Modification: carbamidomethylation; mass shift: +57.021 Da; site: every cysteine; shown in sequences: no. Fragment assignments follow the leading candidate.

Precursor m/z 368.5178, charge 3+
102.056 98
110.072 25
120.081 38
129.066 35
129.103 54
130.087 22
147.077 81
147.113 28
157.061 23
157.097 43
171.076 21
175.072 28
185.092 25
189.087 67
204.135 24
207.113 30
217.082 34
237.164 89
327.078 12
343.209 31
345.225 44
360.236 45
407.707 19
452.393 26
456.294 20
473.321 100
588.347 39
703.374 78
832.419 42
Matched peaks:
mz,ion
147.11,y(1) +K
204.14,y(2) +G
360.24,y(3) +R
473.32,y(4) +I
237.16,y(4)++
588.35,y(5) +D
703.37,y(6) +D
832.42,y(7) +E
185.09,b(2) +PS
129.10,y(1)-H2O
130.09,y(1)-NH3
343.21,y(3)-NH3
456.29,y(4)-NH3
407.71,y(7)-H2O++
157.10,a(2)
147.08,int(SS-CO)
157.06,int(SS-H2O)
175.07,int(SS)
189.09,int(SE-CO)
217.08,int(SE)
102.06,imm E
Putative IDs:
* PSSEDDIRGK: 99%
Formula: C44H74N14O19 | Calculated monoisotopic mass: 1102.5255 Da | Precursor error: +5.5 ppm | Intensity explained: 81% | Bond coverage: 8 of 9 | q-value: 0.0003 | Measured neutral mass: 1102.532 Da | Residues whose order the peaks leave open: P1-S2

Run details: Sample from Equus caballus. Synovial fluid treated with hyaluronidase and filtered; native or ProteoMiner-depleted; trypsin (plus Lys-C for depleted) digestion; nanoLC Q Exactive, 60, 90 or 120 min gradients. Protease used: trypsin. The spectra were recorded on Q Exactive.